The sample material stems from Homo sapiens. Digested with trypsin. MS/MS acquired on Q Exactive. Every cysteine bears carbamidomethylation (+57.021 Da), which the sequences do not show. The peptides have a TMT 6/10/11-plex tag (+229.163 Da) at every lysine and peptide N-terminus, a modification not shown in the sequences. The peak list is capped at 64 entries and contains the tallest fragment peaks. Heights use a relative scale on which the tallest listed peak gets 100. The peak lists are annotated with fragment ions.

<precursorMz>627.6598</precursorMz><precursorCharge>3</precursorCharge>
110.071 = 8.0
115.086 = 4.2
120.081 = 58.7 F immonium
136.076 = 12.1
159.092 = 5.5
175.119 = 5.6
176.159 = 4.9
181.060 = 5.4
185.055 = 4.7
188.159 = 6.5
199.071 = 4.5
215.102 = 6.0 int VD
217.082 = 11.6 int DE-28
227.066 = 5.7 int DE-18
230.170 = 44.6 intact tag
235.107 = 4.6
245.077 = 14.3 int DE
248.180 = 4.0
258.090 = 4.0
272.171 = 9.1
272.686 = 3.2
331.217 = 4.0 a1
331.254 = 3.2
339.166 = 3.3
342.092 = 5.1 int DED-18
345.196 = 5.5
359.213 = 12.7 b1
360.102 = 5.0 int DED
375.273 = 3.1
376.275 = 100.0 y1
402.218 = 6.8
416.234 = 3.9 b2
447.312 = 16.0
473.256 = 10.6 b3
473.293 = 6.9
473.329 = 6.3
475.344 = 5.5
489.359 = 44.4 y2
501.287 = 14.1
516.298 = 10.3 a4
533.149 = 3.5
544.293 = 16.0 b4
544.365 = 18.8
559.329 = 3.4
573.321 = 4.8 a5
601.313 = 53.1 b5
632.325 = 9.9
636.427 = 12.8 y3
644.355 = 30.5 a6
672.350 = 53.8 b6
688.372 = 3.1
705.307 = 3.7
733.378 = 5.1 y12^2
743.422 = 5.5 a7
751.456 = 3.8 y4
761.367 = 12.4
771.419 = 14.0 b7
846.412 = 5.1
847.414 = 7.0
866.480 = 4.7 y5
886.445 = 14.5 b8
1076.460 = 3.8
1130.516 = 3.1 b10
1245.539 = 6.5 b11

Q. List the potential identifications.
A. EGGAGAVDEDDFIK, probability 99%

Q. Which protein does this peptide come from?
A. CLIP-associating protein 2 (CLASP2, O75122), residues 59 to 72.